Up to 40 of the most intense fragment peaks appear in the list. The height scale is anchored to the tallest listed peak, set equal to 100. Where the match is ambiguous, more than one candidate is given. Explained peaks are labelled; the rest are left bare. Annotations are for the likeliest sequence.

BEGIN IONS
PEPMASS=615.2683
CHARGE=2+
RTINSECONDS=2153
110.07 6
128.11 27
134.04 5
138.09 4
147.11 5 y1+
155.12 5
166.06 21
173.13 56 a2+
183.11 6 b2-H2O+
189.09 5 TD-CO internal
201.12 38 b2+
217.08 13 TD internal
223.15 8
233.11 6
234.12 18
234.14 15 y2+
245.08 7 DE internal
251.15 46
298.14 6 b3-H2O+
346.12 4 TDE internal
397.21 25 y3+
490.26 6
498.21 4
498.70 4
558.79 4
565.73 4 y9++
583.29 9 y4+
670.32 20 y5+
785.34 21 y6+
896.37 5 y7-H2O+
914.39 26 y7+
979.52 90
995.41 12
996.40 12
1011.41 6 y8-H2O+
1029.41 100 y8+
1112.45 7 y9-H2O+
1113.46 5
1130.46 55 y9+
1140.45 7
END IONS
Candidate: VTDEDSWYSK (prob. 99%)
PTMs: none
Formula: C54H76N12O21
Precursor mass error: -2.2 ppm
Backbone bonds with an ion: 9 of 9
Protein match: RUN domain-containing protein 3A (RUNDC3A, Q59EK9)
Position in protein: 241-250
Species: Homo sapiens
Residues whose order the peaks leave open: none

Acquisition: The sample material stems from Homo sapiens. Precursors were fragmented using HCD.